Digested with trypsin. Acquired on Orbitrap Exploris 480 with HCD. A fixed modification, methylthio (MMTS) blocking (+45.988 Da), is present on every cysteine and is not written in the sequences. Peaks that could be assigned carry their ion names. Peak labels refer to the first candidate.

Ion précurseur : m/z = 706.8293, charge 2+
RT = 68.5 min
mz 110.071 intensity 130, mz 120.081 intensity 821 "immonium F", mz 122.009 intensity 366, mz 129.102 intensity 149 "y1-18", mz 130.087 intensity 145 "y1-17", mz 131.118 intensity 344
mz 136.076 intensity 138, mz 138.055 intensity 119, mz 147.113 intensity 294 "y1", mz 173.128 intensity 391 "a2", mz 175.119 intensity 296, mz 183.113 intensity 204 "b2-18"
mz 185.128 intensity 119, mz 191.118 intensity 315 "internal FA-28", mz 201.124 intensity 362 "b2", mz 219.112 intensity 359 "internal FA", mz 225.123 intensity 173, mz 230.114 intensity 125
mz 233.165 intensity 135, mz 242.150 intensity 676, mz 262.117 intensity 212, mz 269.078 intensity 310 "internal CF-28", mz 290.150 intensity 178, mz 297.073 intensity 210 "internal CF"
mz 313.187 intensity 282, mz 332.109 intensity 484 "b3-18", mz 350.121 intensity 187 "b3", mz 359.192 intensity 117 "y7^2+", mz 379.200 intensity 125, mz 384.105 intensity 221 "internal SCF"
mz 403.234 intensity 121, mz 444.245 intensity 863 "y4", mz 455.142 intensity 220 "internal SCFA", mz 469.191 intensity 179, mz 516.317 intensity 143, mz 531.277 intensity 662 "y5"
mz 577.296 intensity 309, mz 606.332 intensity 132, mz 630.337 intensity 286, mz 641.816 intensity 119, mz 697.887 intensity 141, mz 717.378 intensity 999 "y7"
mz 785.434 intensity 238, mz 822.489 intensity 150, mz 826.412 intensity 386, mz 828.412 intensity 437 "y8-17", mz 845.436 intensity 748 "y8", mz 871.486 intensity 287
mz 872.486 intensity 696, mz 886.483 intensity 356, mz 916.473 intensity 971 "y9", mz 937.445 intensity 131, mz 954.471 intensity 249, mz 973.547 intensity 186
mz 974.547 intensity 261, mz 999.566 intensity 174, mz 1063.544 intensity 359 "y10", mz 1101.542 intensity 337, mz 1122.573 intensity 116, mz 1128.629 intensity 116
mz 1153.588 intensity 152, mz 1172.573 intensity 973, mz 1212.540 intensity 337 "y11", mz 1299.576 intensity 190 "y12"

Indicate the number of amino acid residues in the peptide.
It contains 13 residues.

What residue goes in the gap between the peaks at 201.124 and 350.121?
The separation is 148.997, consistent with cysteine (C) with methylthio (MMTS) blocking at residue mass 148.997.

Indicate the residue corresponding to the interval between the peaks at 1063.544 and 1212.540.
The two peaks differ by 148.996; this matches cysteine (C) with methylthio (MMTS) blocking, residue mass 148.997.

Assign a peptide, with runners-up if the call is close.
1. LSCFAQSVSPAEK	0.99
Probable co-eluting peptide: LQAFQGYQVTMK (2+), giving b2 = 242.150, b3 = 313.187, y3 = 379.200, y5 = 606.332, y7 = 826.412, y8 = 954.471, y9 = 1101.542, y10 = 1172.573